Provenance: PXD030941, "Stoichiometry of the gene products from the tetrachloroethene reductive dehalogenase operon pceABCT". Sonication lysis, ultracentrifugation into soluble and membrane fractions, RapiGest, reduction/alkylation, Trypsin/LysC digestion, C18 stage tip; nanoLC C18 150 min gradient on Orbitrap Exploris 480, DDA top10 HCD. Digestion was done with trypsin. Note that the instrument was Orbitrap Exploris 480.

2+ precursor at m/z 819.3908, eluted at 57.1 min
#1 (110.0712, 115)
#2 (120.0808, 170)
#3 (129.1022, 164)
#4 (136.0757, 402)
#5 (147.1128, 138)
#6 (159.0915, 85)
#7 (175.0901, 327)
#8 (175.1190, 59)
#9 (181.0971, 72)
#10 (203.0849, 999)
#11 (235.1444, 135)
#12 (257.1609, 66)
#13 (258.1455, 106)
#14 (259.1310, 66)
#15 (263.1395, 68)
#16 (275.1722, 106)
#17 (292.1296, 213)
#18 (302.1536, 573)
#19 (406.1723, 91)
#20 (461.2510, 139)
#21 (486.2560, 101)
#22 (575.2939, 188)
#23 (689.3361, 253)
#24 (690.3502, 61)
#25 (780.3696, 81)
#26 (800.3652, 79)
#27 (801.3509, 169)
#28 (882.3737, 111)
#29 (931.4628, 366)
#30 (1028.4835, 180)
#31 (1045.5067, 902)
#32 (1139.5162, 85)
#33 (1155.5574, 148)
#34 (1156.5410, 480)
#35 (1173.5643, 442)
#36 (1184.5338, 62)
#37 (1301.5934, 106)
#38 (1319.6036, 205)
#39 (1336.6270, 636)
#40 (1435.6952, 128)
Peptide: MAVYQNIENNWQK
Match confidence: high
Chemical formula: C72H108N20O22S; Theoretical neutral mass: 1636.7668 Da; Cleavages seen: 10 of 12; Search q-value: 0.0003; Measured neutral mass: 1636.767 Da; Residues the ladder does not order: M1-A2, I7-E8
Assigned peaks:
m/z 147.1128: y1+
m/z 275.1722: y2+
m/z 461.2510: y3+
m/z 575.2939: y4+
m/z 689.3361: y5+
m/z 931.4628: y7+
m/z 1045.5067: y8+
m/z 1173.5643: y9+
m/z 1336.6270: y10+
m/z 1435.6952: y11+
m/z 203.0849: b2+
m/z 302.1536: b3+
m/z 129.1022: y1-H2O+
m/z 257.1609: y2-H2O+
m/z 258.1455: y2-NH3+
m/z 800.3652: y6-H2O+
m/z 801.3509: y6-NH3+
m/z 1028.4835: y8-NH3+
m/z 1155.5574: y9-H2O+
m/z 1156.5410: y9-NH3+
m/z 1319.6036: y10-NH3+
m/z 175.0901: a2+
m/z 235.1444: internal-VY-CO
m/z 263.1395: internal-VY
m/z 292.1296: internal-YQ
m/z 406.1723: internal-YQN
m/z 136.0757: immonium Y
m/z 159.0915: immonium W